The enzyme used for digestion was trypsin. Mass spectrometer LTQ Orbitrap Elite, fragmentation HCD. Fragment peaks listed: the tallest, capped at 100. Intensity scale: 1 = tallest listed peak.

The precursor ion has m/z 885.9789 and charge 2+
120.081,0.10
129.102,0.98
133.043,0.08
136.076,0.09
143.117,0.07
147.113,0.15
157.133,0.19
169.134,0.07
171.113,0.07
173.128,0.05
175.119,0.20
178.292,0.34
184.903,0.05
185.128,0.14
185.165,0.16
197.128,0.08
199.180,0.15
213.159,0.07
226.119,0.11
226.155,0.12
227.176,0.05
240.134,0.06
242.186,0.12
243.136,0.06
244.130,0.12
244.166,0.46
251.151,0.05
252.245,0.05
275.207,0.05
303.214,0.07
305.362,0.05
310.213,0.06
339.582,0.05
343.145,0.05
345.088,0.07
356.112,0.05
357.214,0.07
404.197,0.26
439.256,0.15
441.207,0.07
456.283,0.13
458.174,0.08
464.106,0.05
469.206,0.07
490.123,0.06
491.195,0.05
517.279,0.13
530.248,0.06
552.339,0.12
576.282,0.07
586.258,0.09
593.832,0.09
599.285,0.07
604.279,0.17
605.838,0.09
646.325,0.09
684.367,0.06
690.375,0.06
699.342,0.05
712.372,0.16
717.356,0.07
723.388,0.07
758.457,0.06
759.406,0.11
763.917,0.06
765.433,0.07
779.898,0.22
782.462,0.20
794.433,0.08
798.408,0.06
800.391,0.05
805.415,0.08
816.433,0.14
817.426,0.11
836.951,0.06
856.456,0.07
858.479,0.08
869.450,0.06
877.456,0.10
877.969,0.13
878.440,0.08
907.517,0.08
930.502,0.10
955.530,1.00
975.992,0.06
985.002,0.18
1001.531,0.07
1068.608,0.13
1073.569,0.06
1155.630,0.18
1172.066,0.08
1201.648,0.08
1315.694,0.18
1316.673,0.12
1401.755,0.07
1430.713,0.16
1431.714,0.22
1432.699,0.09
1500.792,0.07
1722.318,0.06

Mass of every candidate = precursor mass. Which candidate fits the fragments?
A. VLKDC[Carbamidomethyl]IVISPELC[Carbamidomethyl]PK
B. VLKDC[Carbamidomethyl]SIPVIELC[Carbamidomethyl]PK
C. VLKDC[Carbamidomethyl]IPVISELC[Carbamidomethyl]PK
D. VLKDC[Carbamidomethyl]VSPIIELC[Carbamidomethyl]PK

B, i.e. VLKDC[Carbamidomethyl]SIPVIELC[Carbamidomethyl]PK.

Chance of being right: 0.99
Labelled peaks: y1-H2O 129.102, Imm-C(cam) 133.043, y1 147.113, a2 185.165, b2 213.159, y2-H2O 226.155, y2 244.166, int IPV 310.213, int LKD 357.214, y3 404.197, b4-NH3 439.256, b4 456.283, int KDC[Carbamidomethyl]S 491.195, y4 517.279, int PVIEL 552.339, b5-NH3 599.285, y5 646.325, int PVIELC[Carbamidomethyl] 712.372, y6 759.406, y13++ 779.898, b7-H2O 798.408, b7 816.433, y7 858.479, precursor-NH3++ 877.456, y8 955.530, y9 1068.608, y10 1155.630, y11 1315.694, y12 1430.713, y12 isotope 1431.714